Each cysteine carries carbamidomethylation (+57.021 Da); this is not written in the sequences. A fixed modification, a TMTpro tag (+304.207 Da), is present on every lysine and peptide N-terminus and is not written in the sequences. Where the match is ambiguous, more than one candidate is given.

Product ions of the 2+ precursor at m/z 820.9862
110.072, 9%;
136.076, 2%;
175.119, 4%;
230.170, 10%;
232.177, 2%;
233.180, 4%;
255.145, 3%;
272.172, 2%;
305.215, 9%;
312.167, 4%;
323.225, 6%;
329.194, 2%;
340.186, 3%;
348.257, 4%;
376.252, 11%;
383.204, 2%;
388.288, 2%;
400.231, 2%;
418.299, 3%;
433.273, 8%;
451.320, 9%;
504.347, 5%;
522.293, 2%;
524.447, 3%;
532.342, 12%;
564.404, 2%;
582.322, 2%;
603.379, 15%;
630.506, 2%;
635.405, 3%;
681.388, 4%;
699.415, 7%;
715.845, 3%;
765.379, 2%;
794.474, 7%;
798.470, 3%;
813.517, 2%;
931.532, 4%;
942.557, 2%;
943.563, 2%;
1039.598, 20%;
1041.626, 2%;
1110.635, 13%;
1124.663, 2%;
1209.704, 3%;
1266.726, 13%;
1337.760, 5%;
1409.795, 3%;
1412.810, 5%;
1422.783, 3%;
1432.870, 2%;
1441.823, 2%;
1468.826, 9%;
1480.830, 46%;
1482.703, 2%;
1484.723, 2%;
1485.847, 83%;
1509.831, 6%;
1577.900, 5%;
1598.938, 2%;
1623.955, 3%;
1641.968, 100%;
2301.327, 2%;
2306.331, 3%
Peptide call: AGVAPLEVTVAGPR, confident
Chemical formula: C67[13C]7H126N18[15N]2O21
Theoretical neutral mass: 1639.9582 Da
Mass error: -0.2 ppm
Intensity explained: 19%
Cleavages seen: 11 of 13
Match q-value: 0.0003
Protein: Filamin-B isoform X1 (FLNB, A0A9F2NB81)
Protein's organism: Python bivittatus
Stretches of unproven order: P5-L6, T9-V10
Peak assignments: y1 = 175.12, y2-NH3 = 255.15, y2 = 272.17, tag ion = 305.22, y3-NH3 = 312.17, y3 = 329.19, a1 = 348.26, b1 = 376.25, y4-NH3 = 383.20, y4 = 400.23, b2 = 433.27, a3 = 504.35, b3 = 532.34, b4 = 603.38, y7 = 699.42, b6 = 813.52, b7 = 942.56, b7 M+1 = 943.56, b8 = 1041.63, b9-H2O = 1124.66

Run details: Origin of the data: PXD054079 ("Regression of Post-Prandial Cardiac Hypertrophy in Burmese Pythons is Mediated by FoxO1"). Source organism: Python bivittatus. The peptides result from digestion with trypsin. The measurements were made on Q Exactive HF-X. Fragments with a clear isotope pattern were recalculated as singly charged ions.